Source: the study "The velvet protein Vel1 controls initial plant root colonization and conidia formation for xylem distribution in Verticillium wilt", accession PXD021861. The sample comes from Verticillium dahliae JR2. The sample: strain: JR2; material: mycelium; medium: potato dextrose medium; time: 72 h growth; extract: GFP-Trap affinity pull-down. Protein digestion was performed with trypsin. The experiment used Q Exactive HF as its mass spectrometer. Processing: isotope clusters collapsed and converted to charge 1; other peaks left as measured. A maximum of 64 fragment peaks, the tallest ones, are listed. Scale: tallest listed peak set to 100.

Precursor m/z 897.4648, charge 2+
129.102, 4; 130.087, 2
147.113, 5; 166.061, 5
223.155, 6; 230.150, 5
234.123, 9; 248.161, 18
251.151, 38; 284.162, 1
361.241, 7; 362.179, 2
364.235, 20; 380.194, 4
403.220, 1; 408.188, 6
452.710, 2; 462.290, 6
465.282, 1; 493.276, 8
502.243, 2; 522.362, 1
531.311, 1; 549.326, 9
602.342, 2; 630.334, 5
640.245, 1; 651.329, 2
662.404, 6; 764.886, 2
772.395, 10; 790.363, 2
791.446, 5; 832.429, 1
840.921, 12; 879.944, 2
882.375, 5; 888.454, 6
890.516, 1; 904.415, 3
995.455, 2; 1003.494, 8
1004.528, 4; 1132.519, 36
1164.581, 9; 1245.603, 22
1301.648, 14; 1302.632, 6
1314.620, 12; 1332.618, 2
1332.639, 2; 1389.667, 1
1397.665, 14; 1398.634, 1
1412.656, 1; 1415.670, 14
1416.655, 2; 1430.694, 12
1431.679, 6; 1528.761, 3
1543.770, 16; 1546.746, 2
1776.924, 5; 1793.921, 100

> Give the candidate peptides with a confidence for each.
1) LHLEHC[Carbamidomethyl]NVELSTLTK 0.99

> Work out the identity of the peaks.
129.102 y1-H2O
130.087 y1-NH3
147.113 y1
223.155 a2
230.150 y2-H2O
248.161 y2
251.151 b2
361.241 y3
364.235 b3
380.194 int HLE
403.220 int STLT
452.710 b7++
462.290 y4
465.282 a4
493.276 b4
502.243 b8++
531.311 y5-H2O
549.326 y5
602.342 a5
630.334 b5
651.329 y11++
662.404 y6
764.886 b13-H2O++
772.395 y13++
790.363 b6
791.446 y7
840.921 y14++
888.454 precursor-H2O++
890.516 y8
904.415 b7
1003.494 b8
1132.519 b9
1164.581 y10
1245.603 b10
1301.648 y11
1314.620 b11-H2O
1332.639 b11
1412.656 y12-H2O
1415.670 b12-H2O
1416.655 b12-NH3
1430.694 y12
1528.761 b13-H2O
1543.770 y13
1546.746 b13
1793.921 precursor

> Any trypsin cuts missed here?
No site was missed.